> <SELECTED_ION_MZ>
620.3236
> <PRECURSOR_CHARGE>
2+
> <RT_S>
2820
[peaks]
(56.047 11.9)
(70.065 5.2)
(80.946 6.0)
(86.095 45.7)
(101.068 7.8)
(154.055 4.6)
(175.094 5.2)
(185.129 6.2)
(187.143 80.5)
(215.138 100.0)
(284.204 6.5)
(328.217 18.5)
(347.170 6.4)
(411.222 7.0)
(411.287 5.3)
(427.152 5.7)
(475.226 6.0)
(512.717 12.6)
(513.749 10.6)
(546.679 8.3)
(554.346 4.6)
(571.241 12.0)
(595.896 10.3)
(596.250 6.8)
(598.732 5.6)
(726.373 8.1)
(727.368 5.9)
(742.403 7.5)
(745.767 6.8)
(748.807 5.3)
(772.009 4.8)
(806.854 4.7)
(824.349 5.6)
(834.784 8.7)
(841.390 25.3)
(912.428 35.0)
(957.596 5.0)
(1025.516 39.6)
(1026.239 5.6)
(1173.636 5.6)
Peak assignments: -
Proposed peptides: unknown

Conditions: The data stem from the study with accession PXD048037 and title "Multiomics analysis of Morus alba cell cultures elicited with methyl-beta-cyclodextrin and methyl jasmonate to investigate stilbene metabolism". The sample was obtained from Morus alba. Sample details: material: suspension culture cells; extract: total protein, phenol extraction, tryptic digest. The sample was digested using trypsin. Precursors were fragmented using CID; instrument: 6550 iFunnel Q-TOF LC/MS.